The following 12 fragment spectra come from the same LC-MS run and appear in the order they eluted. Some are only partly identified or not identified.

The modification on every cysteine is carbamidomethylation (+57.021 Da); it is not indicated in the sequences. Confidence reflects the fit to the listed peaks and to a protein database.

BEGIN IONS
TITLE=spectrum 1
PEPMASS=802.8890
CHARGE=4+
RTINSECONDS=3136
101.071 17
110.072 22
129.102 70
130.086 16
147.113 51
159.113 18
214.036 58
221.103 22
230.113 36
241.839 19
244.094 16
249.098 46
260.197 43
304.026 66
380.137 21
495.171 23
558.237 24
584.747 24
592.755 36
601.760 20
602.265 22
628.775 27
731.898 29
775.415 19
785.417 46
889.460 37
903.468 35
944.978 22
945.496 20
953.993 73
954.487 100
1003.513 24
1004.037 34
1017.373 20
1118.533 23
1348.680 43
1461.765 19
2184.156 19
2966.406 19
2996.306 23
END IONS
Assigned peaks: no ion series assigned
Top hit: no reliable match

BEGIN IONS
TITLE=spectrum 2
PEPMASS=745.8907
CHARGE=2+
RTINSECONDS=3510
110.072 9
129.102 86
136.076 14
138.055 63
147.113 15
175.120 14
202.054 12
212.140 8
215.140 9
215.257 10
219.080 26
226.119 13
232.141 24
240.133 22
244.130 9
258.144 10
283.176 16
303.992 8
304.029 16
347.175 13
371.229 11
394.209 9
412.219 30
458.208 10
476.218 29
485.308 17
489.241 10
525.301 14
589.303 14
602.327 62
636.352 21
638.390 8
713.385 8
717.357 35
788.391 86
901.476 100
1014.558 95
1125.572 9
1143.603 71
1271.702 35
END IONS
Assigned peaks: no ion series assigned
Top hit: no peptide assigned

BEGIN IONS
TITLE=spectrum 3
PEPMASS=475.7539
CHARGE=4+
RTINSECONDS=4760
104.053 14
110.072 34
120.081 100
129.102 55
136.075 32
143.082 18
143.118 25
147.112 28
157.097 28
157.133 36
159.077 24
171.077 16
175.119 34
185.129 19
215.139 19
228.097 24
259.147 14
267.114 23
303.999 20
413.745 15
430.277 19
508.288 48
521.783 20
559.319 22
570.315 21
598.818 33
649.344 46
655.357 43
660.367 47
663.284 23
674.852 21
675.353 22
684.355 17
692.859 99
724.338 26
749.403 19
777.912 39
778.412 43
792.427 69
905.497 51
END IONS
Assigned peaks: no ion series assigned
Top hit: unknown

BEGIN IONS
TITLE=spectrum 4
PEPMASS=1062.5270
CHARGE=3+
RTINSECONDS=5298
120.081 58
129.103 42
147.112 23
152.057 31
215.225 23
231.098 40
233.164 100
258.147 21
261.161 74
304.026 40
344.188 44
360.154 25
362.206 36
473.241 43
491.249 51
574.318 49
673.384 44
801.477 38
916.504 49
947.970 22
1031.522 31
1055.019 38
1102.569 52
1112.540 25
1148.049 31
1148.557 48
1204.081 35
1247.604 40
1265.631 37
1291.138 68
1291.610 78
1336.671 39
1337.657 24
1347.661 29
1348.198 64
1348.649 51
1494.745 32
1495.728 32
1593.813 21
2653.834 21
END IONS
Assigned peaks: no ion series assigned
Top hit: none found

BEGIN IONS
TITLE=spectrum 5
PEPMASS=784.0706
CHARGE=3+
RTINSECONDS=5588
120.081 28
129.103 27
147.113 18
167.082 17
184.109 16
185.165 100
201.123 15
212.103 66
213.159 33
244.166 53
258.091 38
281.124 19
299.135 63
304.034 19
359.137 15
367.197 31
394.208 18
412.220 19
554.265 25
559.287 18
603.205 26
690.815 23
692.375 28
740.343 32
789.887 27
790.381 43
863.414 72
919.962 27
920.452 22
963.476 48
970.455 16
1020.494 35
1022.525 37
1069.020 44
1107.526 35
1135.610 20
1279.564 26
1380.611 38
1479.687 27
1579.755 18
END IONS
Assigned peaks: no ion series assigned
Top hit: no peptide assigned

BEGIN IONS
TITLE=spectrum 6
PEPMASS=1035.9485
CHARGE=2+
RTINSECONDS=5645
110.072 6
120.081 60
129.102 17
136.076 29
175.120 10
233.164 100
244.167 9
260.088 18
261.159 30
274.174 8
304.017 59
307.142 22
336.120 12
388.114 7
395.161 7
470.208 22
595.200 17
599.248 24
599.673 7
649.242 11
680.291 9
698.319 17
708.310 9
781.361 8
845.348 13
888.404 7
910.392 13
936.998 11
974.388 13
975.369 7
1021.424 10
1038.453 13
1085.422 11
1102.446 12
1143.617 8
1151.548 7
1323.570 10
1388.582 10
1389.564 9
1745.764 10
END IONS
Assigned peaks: no ion series assigned
Top hit: none found

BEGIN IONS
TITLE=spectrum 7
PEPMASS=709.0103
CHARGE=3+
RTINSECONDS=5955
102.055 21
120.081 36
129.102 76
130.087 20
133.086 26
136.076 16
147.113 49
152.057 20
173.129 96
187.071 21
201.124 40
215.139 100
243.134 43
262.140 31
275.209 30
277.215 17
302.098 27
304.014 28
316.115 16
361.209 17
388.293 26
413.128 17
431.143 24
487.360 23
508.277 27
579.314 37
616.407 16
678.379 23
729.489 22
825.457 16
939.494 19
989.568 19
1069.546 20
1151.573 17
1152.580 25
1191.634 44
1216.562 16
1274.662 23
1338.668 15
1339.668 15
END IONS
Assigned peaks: no ion series assigned
Top hit: no confident match

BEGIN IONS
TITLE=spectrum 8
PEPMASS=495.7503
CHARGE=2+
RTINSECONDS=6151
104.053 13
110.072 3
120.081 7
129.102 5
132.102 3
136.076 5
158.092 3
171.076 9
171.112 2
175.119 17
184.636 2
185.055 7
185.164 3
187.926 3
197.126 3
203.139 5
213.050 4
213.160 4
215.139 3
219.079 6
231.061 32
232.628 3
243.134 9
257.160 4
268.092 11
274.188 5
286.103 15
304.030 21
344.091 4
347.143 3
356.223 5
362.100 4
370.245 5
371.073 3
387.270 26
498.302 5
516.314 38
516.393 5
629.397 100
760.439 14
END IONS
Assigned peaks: no ion series assigned
Top hit: not identified

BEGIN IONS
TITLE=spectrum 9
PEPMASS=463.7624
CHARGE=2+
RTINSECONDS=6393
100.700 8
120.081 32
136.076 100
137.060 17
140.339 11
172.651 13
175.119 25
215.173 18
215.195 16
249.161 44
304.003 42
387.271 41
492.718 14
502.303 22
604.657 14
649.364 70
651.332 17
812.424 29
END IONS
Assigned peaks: no ion series assigned
Top hit: none found

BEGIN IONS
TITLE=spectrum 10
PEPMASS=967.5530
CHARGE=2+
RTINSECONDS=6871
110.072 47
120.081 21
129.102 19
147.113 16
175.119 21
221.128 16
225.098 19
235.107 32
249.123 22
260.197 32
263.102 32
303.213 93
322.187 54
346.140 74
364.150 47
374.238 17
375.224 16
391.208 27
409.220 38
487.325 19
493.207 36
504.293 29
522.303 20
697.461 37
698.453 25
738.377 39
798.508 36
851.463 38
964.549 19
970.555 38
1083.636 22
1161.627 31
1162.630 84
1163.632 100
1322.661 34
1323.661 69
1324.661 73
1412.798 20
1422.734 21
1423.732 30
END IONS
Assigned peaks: no ion series assigned
Top hit: not identified

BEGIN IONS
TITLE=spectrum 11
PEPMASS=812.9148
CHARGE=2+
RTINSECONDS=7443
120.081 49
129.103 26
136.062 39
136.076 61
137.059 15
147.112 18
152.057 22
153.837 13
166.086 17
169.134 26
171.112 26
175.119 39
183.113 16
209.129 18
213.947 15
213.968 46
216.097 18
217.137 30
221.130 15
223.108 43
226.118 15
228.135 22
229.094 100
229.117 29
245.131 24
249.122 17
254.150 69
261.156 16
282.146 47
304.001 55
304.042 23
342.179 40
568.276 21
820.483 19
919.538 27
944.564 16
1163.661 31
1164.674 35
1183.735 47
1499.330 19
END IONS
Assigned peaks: no ion series assigned
Top hit: no reliable match

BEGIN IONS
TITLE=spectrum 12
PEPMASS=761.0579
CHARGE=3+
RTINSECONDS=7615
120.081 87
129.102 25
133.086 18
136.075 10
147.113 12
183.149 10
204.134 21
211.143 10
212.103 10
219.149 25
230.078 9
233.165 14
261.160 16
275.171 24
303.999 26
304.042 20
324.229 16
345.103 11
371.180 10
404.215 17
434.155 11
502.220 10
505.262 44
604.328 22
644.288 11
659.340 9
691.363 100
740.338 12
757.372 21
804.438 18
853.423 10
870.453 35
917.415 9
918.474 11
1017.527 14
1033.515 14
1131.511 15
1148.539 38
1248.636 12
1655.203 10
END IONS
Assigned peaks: no ion series assigned
Top hit: unassigned

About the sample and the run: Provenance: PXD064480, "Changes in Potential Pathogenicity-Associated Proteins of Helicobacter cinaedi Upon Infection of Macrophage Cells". Source species: Helicobacter cinaedi CCUG 18818 = ATCC BAA-847. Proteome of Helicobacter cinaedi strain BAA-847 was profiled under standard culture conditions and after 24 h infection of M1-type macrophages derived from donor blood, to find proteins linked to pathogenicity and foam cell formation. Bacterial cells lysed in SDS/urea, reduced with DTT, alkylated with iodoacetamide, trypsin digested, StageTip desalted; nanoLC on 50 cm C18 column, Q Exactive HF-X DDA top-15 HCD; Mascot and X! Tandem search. The sample: strain: ATCC BAA-847. Proteins were digested with trypsin.